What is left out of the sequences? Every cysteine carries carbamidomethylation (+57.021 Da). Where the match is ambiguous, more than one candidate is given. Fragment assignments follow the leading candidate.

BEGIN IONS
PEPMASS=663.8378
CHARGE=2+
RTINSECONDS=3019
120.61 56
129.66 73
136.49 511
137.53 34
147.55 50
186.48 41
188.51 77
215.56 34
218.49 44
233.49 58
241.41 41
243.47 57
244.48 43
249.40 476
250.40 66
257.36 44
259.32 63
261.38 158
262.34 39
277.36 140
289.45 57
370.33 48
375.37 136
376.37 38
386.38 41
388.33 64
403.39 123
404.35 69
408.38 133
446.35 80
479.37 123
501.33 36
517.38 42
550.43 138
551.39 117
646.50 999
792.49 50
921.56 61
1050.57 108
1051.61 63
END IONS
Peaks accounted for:
  261.38 y(2)
  408.38 y(3)
  479.37 y(4)
  550.43 y(5)
  792.49 y(7)
  921.56 y(8)
  1050.57 y(9)
  277.36 b(2)
  259.32 b(2)-H2O
  388.33 b(3)-H2O
  517.38 b(4)-H2O
  249.40 a(2)
  646.50 y(6)-NH3 or b(5)-H2O
  1051.61 y(9) iso1
Top candidate: YLEEEIAAFNK - firm
PTMs: none | Formula: C61H91N13O20 | Calculated mass: 1325.6503 Da | Cleavages seen: 7 of 10 | Protein match: Uncharacterized protein (Tb08.5H5.480, Q57UJ2) | Location: 1122-1132 | Order taken from the database: Y1-L2, E5-I6, N10-K11

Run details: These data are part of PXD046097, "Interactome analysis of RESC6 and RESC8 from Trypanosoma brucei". Sample from Trypanosoma brucei. Experimental condition: strain: procyclic form 29-13; material: mitochondrial extract; extract: streptavidin pulldown of biotinylated proteins; genotype: RESC8-TurboID, RESC14 RNAi. Digestion: trypsin. Fragment spectra were generated by HCD and measured on Orbitrap Fusion Lumos. Fragment masses are of low resolution, good to about 0.5 m/z.